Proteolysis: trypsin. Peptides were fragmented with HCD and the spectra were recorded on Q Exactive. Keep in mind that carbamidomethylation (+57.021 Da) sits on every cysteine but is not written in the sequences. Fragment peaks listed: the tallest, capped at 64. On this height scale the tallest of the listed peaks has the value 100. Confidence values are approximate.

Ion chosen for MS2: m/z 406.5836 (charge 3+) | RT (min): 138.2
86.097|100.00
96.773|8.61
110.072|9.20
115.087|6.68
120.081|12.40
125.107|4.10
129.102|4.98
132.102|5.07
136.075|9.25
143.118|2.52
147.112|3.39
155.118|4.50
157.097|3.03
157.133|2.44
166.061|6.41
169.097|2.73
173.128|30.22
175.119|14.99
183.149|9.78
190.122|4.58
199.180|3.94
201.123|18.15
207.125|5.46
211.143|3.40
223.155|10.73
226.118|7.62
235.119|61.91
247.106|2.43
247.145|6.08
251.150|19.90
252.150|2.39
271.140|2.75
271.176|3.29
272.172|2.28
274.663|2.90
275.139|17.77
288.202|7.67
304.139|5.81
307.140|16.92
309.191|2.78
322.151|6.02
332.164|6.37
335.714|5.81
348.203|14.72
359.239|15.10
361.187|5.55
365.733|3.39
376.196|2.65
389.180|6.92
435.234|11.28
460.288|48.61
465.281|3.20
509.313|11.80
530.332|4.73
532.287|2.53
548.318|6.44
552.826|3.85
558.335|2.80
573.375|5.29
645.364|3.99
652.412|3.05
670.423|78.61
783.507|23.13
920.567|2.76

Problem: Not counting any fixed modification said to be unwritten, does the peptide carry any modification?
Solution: No reportable modification.

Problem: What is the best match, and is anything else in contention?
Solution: LSPHLPITALR - very strong, 99%

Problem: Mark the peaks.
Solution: 86.097: Imm-L/I; 110.072: Imm-H; 173.128: a2; 175.119: y1; 183.149: internal LP-CO; 201.123: b2; 207.125: internal PH-CO; 211.143: internal LP; 223.155: internal HL-CO; 235.119: internal PH; 251.150: internal HL; 271.176: y2-NH3; 274.663: b5²⁺; 288.202: y2; 304.139: internal SPH-H2O; 322.151: internal SPH; 335.714: y6²⁺; 348.203: internal PHL; 359.239: y3; 435.234: b4; 460.288: y4; 509.313: y9²⁺; 548.318: b5; 552.826: y10²⁺; 558.335: internal PHLPI; 573.375: y5; 652.412: y6-H2O; 670.423: y6; 783.507: y7; 920.567: y8

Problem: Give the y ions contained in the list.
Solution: y1, y2, y3, y4, y5, y6, y7, y8, y9 and y10.

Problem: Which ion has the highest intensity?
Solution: The peak at m/z 86.097 belongs to Imm-L/I, i.e. the immonium ion of leucine or isoleucine.